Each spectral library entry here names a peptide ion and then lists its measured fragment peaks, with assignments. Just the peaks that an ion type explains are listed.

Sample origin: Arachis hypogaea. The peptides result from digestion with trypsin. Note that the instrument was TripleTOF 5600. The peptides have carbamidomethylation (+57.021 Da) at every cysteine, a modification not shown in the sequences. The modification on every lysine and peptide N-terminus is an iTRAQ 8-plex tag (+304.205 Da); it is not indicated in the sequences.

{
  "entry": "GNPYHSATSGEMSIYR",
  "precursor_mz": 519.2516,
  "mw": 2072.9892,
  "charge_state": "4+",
  "data": [
  {"MZ": 110.0698, "intensity": 100, "annotation": "H immonium"},
  {"MZ": 136.0749, "intensity": 29, "annotation": "Y immonium"},
  {"MZ": 175.1171, "intensity": 27, "annotation": "y1"},
  {"MZ": 305.2103, "intensity": 16, "annotation": "cleaved tag"},
  {"MZ": 321.1581, "intensity": 13, "annotation": "y2-NH3"},
  {"MZ": 338.1801, "intensity": 26, "annotation": "y2"},
  {"MZ": 362.2347, "intensity": 11, "annotation": "b1"},
  {"MZ": 451.2751, "intensity": 13, "annotation": "y3"},
  {"MZ": 476.2738, "intensity": 46, "annotation": "b2"},
  {"MZ": 538.2990, "intensity": 69, "annotation": "y4"},
  {"MZ": 573.3385, "intensity": 10, "annotation": "b3"},
  {"MZ": 669.3392, "intensity": 13, "annotation": "y5"},
  {"MZ": 708.3970, "intensity": 13, "annotation": "a4"},
  {"MZ": 736.3829, "intensity": 20, "annotation": "b4"},
  {"MZ": 873.4462, "intensity": 10, "annotation": "b5"},
  {"MZ": 1258.5950, "intensity": 10, "annotation": "b10-H2O"}
]
}
Confidence in the match: confident, 99%